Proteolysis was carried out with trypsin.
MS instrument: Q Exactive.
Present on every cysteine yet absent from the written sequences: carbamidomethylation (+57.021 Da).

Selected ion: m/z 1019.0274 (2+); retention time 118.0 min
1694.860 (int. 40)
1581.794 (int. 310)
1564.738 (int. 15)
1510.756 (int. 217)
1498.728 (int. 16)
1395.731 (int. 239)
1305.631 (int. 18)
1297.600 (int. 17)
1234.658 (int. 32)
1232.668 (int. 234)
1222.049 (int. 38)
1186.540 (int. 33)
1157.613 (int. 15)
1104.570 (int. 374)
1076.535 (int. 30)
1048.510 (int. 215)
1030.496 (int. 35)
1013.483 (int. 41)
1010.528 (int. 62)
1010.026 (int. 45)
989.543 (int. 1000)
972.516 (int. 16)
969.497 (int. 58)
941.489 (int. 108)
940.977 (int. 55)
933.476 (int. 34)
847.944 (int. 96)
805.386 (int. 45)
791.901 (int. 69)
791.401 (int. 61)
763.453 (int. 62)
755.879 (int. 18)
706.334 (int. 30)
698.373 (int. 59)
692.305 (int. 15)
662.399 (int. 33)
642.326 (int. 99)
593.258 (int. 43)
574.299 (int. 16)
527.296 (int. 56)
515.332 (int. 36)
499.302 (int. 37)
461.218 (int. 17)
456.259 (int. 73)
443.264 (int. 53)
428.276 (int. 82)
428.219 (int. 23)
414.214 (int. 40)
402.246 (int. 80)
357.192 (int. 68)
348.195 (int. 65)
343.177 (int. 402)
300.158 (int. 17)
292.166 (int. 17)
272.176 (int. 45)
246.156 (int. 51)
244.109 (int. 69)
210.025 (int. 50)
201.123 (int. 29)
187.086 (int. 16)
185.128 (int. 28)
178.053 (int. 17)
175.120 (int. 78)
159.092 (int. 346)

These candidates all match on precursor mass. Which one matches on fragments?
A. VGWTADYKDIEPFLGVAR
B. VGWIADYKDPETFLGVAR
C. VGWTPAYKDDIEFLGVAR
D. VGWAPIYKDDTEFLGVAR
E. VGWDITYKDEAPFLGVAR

Candidate B: VGWIADYKDPETFLGVAR. How many b and y ions match? 10 for A, 26 for B, 10 for C, 11 for D and 10 for E.

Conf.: 0.99
Fragment ions:
immonium W	159.092
y(1)	175.120
internal IA	185.128
internal GW	244.109
y(2)	246.156
internal YK	292.166
internal IAD	300.158
b(3)	343.177
internal GWI	357.192
y(4)	402.246
b(4)	456.259
a(5)	499.302
y(5)	515.332
b(5)	527.296
b(6)	642.326
y(6)	662.399
y(12)++	698.373
y(13)++	755.879
y(7)	763.453
y(14)++	791.401
y(14)++ M+1	791.901
b(7)	805.386
y(15)++	847.944
b(8)	933.476
y(16)++	940.977
y(17)++	969.497
y(9)-NH3	972.516
y(9)	989.543
precursor-H2O++	1010.026
precursor-NH3++	1010.528
b(9)-H2O	1030.496
b(9)	1048.510
y(10)	1104.570
y(11)	1232.668
y(12)	1395.731
y(13)	1510.756
y(14)	1581.794
y(15)	1694.860